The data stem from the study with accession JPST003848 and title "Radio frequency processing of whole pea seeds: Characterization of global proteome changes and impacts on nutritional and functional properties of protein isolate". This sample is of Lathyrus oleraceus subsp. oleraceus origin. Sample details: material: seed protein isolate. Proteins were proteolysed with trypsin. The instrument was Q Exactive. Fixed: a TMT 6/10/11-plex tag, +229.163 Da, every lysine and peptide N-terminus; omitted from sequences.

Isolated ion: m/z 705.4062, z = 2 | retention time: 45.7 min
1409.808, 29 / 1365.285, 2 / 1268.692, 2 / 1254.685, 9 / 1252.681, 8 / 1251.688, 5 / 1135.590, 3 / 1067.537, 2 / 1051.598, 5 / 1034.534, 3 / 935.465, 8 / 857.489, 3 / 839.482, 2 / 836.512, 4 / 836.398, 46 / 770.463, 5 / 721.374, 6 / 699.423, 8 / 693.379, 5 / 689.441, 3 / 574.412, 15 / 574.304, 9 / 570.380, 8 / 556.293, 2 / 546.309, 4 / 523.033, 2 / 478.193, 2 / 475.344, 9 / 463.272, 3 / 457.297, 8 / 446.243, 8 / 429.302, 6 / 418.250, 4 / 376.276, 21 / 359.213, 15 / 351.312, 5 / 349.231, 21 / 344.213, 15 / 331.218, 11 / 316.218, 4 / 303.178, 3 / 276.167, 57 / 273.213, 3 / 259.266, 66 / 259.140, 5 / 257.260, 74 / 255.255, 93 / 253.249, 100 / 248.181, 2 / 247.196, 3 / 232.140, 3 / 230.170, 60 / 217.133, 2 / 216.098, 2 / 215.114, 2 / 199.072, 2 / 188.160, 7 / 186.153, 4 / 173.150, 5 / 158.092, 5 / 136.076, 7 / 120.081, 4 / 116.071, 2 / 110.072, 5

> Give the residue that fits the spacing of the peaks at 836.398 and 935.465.
gap=99.067; residue=valine (V); residue mass=99.068

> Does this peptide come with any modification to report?
Modifications to report: none.

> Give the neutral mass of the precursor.
Multiplying (m/z − 1.00728) by 2 gives a neutral mass of 1408.798 Da.

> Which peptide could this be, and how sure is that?
#1 ESQFDVVK (99%)

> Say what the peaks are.
mz,ion
120.08,F immonium
230.17,cleaved tag
331.22,a1
359.21,b1
376.28,y1
418.25,a2
446.24,b2
475.34,y2
478.19,int. SQFD
546.31,a3
556.29,b3-H2O
574.30,b3
574.41,y3
689.44,y4
693.38,a4
721.37,b4
836.40,b5
836.51,y5
935.47,b6
1034.53,b7
1051.60,y7
1409.81,p

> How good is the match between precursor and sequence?
The theoretical m/z is 705.4057, which gives an error of +0.8 ppm.

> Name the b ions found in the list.
b1, b2, b3, b4, b5, b6 and b7.